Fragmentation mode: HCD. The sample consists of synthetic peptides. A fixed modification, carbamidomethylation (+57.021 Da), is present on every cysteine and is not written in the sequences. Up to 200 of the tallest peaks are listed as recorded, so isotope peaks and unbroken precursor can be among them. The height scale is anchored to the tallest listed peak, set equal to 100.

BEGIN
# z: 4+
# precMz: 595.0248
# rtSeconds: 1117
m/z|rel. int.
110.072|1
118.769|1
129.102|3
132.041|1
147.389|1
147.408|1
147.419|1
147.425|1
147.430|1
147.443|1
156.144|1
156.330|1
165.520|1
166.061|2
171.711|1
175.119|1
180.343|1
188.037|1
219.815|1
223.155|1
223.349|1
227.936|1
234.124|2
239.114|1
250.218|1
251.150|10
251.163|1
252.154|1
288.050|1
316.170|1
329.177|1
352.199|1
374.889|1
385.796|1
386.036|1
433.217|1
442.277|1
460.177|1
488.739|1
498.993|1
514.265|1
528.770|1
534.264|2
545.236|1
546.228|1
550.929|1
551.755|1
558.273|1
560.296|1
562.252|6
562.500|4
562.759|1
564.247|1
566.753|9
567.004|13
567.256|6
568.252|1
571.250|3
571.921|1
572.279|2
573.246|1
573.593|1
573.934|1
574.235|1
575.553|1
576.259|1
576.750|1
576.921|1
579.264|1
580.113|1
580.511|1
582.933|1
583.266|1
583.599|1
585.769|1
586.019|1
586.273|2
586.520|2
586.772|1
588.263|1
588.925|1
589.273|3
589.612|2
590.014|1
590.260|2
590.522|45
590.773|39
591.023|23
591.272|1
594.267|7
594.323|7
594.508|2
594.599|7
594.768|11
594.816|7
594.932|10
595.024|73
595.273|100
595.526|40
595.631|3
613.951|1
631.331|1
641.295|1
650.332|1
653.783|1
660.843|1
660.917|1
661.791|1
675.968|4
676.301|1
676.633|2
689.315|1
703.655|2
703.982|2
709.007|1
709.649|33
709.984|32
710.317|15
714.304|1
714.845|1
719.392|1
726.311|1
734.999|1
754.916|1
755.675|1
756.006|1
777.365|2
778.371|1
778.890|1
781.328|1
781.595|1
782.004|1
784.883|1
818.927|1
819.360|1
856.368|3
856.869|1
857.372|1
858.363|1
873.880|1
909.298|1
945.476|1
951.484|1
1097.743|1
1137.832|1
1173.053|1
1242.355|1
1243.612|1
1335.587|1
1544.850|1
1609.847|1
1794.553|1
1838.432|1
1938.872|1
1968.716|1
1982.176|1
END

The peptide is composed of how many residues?
20 residues.

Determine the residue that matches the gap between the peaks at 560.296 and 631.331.
For a gap of 71.035, the match is alanine (A), with residue mass 71.037.

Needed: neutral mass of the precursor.
From (m/z − 1.00728) × 4 we get 2376.070 Da.

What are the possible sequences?
1. IHTGEKPYECGECGKAFTHR (prob. 99%)

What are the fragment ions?
110.072 immonium H | 175.119 y1 | 223.155 a2 | 239.114 internal-HT | 251.150 b2 | 252.154 b2 isotope | 316.170 y5++ | 352.199 b3 | 488.739 y8++ | 560.296 y4 | 566.753 y19++++ | 567.004 y19++++ isotope | 567.256 y19++++ 2nd isotope | 571.250 y14+++ | 582.933 b15+++ | 583.266 b15+++ isotope | 583.599 b15+++ 2nd isotope | 590.522 p-H2O++++ | 590.773 p-NH3++++ | 591.023 p-NH3++++ isotope | 591.272 p-NH3++++ 2nd isotope | 595.024 p++++ | 595.273 p++++ isotope | 595.526 p++++ 2nd isotope | 613.951 y15+++ | 631.331 y5 | 661.791 y11++ | 675.968 y17+++ | 676.301 y17+++ isotope | 676.633 y17+++ 2nd isotope | 689.315 b18+++ | 709.649 y18+++ | 709.984 y18+++ isotope | 710.317 y18+++ 2nd isotope | 726.311 y12++ | 734.999 b19+++ | 781.328 b13++ | 856.368 y14++ | 856.869 y14++ isotope | 857.372 y14++ 2nd isotope | 873.880 b15++